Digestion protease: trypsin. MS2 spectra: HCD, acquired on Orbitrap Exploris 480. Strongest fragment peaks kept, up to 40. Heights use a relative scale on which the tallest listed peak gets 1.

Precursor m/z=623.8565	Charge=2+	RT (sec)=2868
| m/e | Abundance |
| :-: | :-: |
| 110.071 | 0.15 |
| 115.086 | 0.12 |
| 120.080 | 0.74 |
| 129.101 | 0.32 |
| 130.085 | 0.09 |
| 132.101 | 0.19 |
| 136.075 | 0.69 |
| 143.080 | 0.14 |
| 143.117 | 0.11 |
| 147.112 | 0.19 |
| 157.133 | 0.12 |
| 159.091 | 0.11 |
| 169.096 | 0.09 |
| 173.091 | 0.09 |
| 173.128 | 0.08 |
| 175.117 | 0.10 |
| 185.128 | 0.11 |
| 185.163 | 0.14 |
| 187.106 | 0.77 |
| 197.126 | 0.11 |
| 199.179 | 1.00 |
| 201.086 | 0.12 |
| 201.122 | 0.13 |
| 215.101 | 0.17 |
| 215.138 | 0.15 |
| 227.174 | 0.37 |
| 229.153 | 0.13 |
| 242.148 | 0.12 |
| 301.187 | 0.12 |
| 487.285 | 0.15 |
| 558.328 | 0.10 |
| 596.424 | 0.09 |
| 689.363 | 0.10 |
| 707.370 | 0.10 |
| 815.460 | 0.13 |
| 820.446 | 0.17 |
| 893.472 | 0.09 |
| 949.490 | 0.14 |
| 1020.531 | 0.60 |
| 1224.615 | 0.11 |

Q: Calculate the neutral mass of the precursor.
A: Neutral mass = 2 × (m/z − 1.00728) = 1245.698 Da.

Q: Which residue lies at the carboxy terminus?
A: K, that is, lysine.

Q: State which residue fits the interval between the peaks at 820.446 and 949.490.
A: The step is 129.044; glutamate (E) has residue mass 129.043 and matches it.

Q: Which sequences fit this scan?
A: LIAELNDFLAK
Assignment confidence: very strong, 99%

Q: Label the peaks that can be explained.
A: 120.080 imm(F), 129.101 y1-H2O, 130.085 y1-NH3, 147.112 y1, 157.133 IA-CO internal, 173.091 AE-CO internal, 185.128 IA internal, 199.179 a2, 201.086 AE internal, 201.122 y2-NH3, 227.174 b2, 689.363 y6-H2O, 707.370 y6, 820.446 y7, 949.490 y8, 1020.531 y9

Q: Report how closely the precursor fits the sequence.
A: The calculated value is m/z 623.8557, and the resulting error is +1.2 ppm.